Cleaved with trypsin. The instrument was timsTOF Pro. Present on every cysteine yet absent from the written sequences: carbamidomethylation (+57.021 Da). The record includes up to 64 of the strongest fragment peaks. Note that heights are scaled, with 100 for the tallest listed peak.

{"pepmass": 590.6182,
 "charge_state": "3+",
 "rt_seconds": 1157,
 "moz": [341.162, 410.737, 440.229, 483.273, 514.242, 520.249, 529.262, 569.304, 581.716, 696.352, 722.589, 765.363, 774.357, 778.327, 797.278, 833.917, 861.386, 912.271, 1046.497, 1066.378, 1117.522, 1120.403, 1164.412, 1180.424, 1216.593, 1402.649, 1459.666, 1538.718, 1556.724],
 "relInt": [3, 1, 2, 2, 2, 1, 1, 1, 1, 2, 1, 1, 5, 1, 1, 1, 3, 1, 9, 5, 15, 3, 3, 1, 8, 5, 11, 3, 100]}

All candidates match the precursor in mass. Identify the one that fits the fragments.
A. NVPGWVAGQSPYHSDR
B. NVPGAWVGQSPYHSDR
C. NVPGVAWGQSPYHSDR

Choice A, NVPGWVAGQSPYHSDR. Per candidate, the matched b and y ions number 8 for A, 6 for B and 6 for C.

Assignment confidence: high
Annotated peaks: int PGW = 341.162; int VPGW = 440.229; y4 = 514.242; y6 = 774.357; y7 = 861.386; y10 = 1117.522; y11 = 1216.593; y12 = 1402.649; y13 = 1459.666; y14-H2O = 1538.718; y14 = 1556.724